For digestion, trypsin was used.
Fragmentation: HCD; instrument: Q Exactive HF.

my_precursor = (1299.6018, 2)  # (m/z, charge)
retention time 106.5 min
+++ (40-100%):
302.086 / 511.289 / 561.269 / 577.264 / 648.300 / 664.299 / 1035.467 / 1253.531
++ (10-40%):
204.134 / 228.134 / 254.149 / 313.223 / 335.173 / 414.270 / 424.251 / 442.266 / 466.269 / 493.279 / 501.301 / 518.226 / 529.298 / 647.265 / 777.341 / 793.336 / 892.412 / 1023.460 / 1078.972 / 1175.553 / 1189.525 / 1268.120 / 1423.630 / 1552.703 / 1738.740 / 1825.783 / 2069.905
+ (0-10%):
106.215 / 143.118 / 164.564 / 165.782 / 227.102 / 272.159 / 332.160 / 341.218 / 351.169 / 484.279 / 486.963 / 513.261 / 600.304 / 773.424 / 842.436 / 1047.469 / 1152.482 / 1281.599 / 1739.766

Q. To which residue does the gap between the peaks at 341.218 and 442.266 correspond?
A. A residue mass of 101.048, that of threonine (T), matches the observed gap of 101.048.

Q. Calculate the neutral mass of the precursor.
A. 2597.189 Da, the result of (m/z minus 1.00728) times 2.

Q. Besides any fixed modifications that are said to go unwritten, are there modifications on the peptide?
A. Yes, this peptide has oxidation on M23.

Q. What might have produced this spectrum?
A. GLGLTSPFSGEEGLTEMVESPEM(+15.99)GK [high, 98%]

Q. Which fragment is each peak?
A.
- 577.26: y5
- 511.29: b6-H2O
- 664.30: y6
- 1035.47: y19^2
- 1253.53: y11
- 793.34: y7
- 529.30: b6
- 204.13: y2
- 2069.91: y19
- 313.22: a4
- 228.13: b3
- 1738.74: y16
- 442.27: b5
- 1078.97: y20^2
- 1423.63: y13
- 1552.70: y14
- 892.41: y8
- 518.23: internal PFSGE
- 1023.46: y9
- 1825.78: y17
- 501.30: a6
- 414.27: a5
- 647.27: y6-NH3
- 254.15: internal GLT-H2O
- 1175.55: b12
- 424.25: b5-H2O
- 842.44: b9-H2O
- 341.22: b4
- 272.16: internal GLT
- 1152.48: y10
- 773.42: b8
- 332.16: internal SPF
- 143.12: a2
- 227.10: internal PE
- 351.17: y3

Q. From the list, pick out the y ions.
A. y2, y3, y5, y6, y7, y8, y9, y10, y11, y13, y14, y16, y17, y19 and y20.

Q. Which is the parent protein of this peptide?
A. Serpin-ZX (At1g47710, Q9S7T8), residues 294 to 318 (shared; other genes: 3).